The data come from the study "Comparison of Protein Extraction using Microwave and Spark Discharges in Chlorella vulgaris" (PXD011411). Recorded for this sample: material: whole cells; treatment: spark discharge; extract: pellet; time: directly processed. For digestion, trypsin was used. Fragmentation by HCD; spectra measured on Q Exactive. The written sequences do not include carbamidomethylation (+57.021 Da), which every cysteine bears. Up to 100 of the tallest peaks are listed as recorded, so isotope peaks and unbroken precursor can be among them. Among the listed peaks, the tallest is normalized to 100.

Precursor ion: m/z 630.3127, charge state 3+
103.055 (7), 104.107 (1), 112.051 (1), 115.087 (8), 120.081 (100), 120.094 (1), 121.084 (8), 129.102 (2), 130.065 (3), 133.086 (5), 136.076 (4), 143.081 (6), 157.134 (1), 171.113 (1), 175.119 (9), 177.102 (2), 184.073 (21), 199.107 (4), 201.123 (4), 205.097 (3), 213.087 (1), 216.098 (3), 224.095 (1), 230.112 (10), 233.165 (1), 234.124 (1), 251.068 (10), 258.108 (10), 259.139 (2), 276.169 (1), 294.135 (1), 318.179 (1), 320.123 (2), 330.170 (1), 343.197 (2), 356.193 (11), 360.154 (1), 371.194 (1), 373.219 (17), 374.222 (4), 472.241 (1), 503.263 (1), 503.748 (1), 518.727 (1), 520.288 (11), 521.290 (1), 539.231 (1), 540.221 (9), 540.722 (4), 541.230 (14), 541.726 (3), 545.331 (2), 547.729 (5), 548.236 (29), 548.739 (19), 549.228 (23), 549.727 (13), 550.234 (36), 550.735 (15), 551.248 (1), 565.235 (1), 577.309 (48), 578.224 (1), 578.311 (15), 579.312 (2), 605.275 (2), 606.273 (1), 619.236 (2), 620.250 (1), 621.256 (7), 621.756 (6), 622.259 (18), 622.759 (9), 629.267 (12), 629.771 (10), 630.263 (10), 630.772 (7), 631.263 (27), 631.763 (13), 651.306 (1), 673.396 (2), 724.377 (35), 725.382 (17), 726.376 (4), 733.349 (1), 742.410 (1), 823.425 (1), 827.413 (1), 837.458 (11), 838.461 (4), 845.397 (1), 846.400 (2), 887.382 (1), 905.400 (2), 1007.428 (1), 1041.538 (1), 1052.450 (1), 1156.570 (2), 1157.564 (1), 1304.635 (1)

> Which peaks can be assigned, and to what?
175.119	y1 +R
276.169	y2 +T
373.219	y3 +P
520.288	y4 +F
577.309	y5 +G
724.377	y6 +F
837.458	y7 +L
1041.538	y9 +GF
1156.570	y10 +D
143.081	b2 +AA
258.108	b3 +D
371.194	b4 +L
472.241	b5 +T
733.349	b7 +NF
905.400	b9 +DG
1052.450	b10 +F
259.139	y2-NH3
356.193	y3-NH3
503.263	y4-NH3
887.382	b9-H2O
115.087	a2
230.112	a3
343.197	a4
171.113	internal PT-CO
177.102	internal GF-CO
199.107	internal PT
205.097	internal GF
216.098	internal TN
318.179	internal GFL
320.123	internal FDG
120.081	imm. F
121.084	imm. F isotope
374.222	y3 isotope
521.290	y4 isotope
578.311	y5 isotope
579.312	y5 2nd isotope
725.382	y6 isotope
838.461	y7 isotope
1157.564	y10 isotope

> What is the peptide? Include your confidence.
AADLTNFDGFLFGFPTR
P(correct): 0.99

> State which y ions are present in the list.
y1, y2, y3, y4, y5, y6, y7, y9 and y10.

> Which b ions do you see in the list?
b2, b3, b4, b5, b7, b9 and b10.

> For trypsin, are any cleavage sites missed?
Missed cleavages: none.

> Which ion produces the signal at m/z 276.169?
The peak at m/z 276.169 is y2: the last 2 residues (TR), charge 1+.